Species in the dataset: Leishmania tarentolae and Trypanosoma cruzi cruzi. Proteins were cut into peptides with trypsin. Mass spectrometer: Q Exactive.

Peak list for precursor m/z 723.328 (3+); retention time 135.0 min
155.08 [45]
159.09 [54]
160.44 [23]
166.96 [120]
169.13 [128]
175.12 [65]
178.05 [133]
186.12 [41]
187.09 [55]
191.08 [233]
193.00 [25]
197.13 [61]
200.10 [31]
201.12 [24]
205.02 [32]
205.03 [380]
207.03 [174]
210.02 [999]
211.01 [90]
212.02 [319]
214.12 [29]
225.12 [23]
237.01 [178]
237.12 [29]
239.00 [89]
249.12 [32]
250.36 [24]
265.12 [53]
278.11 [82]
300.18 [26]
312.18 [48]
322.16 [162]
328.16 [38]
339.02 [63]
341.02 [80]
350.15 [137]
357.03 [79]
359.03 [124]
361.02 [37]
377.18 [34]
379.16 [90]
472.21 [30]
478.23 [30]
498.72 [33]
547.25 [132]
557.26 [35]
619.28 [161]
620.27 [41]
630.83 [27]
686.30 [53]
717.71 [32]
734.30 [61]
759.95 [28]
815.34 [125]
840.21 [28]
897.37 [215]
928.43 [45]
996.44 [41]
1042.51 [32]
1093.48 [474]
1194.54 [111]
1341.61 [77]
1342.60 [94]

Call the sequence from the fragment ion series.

For the precursor at m/z 723.328 in charge state 3+, the neutral mass is 2166.962 Da.

Reading from the C-terminal end, the y series starts at water plus a proton (19.018):
y1 175.12: +156.10 = R
y2 312.18: +137.06 = H
y3 472.21: +160.03 = C(+57.02)
y4 619.28: +147.07 = F
y5 734.30: +115.02 = D
y6 897.37: +163.07 = Y
y7 996.44: +99.07 = V
y8 1093.48: +97.04 = P
y9 1194.54: +101.06 = T
y10 1341.61: +147.07 = F
MH+ - last y ion: 826.36 = residues not identified by this step

These singly charged ions give only part of the sequence: <826.36>FTPVYDFC(+57.02)HR.

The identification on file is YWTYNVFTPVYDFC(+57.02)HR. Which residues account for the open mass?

- YWTYNV: calculated 826.365, observed 826.36
Whole peptide: calculated 2166.962 Da, measured 2166.962.

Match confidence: very strong
Peak assignments:
| m/z | ion |
|---|---|
| 175.12 | y1 |
| 312.18 | y2 |
| 472.21 | y3 |
| 619.28 | y4 |
| 734.30 | y5 |
| 897.37 | y6 |
| 996.44 | y7 |
| 498.72 | y7 2+ |
| 1093.48 | y8 |
| 547.25 | y8 2+ |
| 1194.54 | y9 |
| 1341.61 | y10 |
| 350.15 | b2 |
| 322.16 | a2 |
| 377.18 | int. YNV |
| 379.16 | int. TYN |
| 478.23 | int. TYNV |
| 159.09 | imm(W) |